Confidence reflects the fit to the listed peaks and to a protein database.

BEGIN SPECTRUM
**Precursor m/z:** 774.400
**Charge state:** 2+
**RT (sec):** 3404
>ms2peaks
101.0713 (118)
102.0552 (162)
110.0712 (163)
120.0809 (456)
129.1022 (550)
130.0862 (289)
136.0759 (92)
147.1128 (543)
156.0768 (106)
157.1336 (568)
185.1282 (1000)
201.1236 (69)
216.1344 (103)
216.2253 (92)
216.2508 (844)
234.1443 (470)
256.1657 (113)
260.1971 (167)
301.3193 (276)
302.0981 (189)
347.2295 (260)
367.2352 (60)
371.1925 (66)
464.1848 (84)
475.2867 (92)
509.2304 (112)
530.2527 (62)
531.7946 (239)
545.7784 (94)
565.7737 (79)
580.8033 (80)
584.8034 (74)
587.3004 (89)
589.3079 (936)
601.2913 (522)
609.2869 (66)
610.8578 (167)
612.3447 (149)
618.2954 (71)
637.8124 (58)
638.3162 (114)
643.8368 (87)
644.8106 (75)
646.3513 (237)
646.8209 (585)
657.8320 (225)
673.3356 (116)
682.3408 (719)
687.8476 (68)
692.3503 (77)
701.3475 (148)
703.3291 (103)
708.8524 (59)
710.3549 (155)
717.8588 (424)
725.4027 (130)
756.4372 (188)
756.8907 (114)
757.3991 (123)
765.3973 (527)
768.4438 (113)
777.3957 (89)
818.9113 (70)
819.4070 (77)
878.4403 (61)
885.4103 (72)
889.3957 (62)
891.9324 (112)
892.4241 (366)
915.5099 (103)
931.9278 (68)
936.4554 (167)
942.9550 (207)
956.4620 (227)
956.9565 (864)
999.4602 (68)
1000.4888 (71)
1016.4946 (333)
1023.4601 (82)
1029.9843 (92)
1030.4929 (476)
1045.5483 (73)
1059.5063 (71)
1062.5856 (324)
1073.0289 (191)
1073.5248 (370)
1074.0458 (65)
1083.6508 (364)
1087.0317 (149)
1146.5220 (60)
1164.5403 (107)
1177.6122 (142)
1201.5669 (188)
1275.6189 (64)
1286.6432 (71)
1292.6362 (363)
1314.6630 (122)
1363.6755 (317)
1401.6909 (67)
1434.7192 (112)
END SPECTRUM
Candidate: LAAN[Deamidated]DFFRHQLSK [99%]
Molecular formula: C70H106N20O20
Calculated monoisotopic mass: 1546.7892 Da
Intensity explained: 58%
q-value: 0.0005
Source protein: Mitochondrial glutamate carrier 1 (Slc25a22, Q9D6M3)
Organism: Mus musculus
Fragment matches:
* 101.0713 = Imm-Q
* 110.0712 = Imm-H
* 120.0809 = Imm-F
* 129.1022 = y1-H2O
* 130.0862 = y1-NH3
* 147.1128 = y1
* 157.1336 = a2
* 185.1282 = b2
* 201.1236 = LS internal
* 216.1344 = y2-H2O
* 234.1443 = y2
* 256.1657 = b3
* 302.0981 = AN[Deamidated]D internal
* 347.2295 = y3
* 371.1925 = b4
* 475.2867 = y4
* 531.7946 = y8^2
* 589.3079 = y9^2
* 601.2913 = b10^2
* 612.3447 = y5
* 637.8124 = y10-H2O^2
* 646.8209 = y10^2
* 657.8320 = b11^2
* 673.3356 = y11-H2O^2
* 682.3408 = y11^2
* 701.3475 = b12^2
* 708.8524 = y12-H2O^2
* 717.8588 = y12^2
* 765.3973 = parent-H2O^2
* 768.4438 = y6
* 915.5099 = y7
* 936.4554 = b8
* 1045.5483 = y8-NH3
* 1062.5856 = y8
* 1073.5248 = b9
* 1177.6122 = y9
* 1201.5669 = b10
* 1275.6189 = y10-NH3
* 1292.6362 = y10
* 1314.6630 = b11
* 1363.6755 = y11
* 1401.6909 = b12
* 1434.7192 = y12

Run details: Source organism: Mus musculus. The sample: strain: C57BL/10J; extract: SDS lysate, MED FASP LysC and trypsin digest. Proteolytic enzyme: trypsin. Instrument: Q Exactive HF (fragmentation by HCD).